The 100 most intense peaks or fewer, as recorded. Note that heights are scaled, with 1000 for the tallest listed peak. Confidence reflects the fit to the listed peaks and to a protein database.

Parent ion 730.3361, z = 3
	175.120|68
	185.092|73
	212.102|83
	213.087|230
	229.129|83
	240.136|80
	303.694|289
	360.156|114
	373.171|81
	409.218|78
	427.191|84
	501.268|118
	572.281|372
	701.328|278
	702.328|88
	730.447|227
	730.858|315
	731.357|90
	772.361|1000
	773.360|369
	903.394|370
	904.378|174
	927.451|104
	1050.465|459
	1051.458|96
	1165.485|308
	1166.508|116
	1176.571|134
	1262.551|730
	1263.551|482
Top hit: KDEKPNQSPDFMAEYYAR
Certainty: 99%
Alternative assignments: -
Modified residues: none | Molecular formula: C96H141N25O32S | Theoretical neutral mass: 2187.9895 Da | Error: -1.4 ppm | Cleavages seen: 11 of 17 | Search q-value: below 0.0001 | Observed mass: 2187.986 Da | Stretches of unproven order: K1-E3, P5-S8, Y16-A17
Annotation:
  175.120 y(1)
  409.218 y(3)
  572.281 y(4)
  701.328 y(5)
  772.361 y(6)
  903.394 y(7)
  1050.465 y(8)
  1165.485 y(9)
  1262.551 y(10)
  373.171 b(3)
  501.268 b(4)
  927.451 b(8)
  229.129 y(2)-NH3
  185.092 int(SP)
  212.102 int(PN)
  213.087 int(PD)
  360.156 int(PDF)
  427.191 int(PNQS)
  702.328 y(5) 13C
  773.360 y(6) 13C
  1263.551 y(10) 13C

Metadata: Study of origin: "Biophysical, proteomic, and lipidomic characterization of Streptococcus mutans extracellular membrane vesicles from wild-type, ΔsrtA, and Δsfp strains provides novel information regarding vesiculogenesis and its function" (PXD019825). Source organism: Streptococcus mutans serotype C. Sample conditions: material: cytoplasmic membrane; medium: Terleckyj defined medium; genotype: srtA deletion. The enzyme used for digestion was trypsin. The instrument in this experiment was Q Exactive HF.